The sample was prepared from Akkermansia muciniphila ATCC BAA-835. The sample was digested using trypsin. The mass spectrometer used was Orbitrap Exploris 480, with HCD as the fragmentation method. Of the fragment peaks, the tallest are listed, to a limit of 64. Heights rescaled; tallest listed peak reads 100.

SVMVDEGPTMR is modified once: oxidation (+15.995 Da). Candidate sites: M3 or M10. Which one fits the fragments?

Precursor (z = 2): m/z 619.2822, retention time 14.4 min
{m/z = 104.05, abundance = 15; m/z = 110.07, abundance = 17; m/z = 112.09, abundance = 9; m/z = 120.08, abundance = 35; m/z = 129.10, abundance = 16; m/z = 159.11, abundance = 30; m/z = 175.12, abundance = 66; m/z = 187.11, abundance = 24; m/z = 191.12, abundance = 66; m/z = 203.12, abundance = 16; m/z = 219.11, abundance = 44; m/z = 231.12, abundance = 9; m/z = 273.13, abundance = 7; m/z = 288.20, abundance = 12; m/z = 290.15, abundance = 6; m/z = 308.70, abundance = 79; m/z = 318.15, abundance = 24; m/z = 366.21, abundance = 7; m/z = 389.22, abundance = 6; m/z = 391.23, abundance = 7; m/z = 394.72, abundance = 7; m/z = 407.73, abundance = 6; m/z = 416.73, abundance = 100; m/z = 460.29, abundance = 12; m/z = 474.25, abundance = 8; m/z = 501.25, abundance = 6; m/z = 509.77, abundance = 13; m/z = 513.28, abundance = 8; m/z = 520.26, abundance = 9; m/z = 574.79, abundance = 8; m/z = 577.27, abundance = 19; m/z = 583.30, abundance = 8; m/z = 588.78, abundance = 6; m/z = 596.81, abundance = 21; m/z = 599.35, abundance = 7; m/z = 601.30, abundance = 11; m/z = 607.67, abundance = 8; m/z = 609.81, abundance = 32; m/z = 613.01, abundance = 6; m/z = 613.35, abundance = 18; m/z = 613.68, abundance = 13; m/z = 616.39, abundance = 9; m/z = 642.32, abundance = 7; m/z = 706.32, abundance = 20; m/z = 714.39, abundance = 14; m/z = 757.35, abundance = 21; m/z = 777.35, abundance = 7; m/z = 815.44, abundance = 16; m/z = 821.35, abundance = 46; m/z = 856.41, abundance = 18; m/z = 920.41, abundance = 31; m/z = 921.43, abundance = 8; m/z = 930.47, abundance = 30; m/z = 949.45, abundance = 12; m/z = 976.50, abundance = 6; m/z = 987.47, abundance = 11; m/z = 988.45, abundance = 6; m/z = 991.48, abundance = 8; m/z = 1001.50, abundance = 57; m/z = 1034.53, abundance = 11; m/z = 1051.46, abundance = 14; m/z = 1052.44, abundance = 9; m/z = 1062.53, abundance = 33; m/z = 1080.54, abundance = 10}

It sits on M10: SVMVDEGPTM[Oxidation]R. Agreement with b3 at 318.15, y7 at 821.35 and y8 at 920.41 is found for M10 but not for M3.

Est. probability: 99%
Ions assigned: 104.05 is Imm-M, 112.09 is Imm-R-17, 159.11 is a2, 175.12 is y1, 187.11 is b2, 290.15 is a3, 318.15 is b3, 513.28 is y5-64, 520.26 is y4, 577.27 is y5, 642.32 is y6-64, 706.32 is y6, 757.35 is y7-64, 821.35 is y7, 856.41 is y8-64, 920.41 is y8, 1051.46 is y9
Looks chimeric with: AFADTDRTLAR/2 at m/z 618.82, with 219.11 is b2, 460.29 is y4, 616.39 is y5, 777.35 is b7, 991.48 is b9, 1062.53 is b10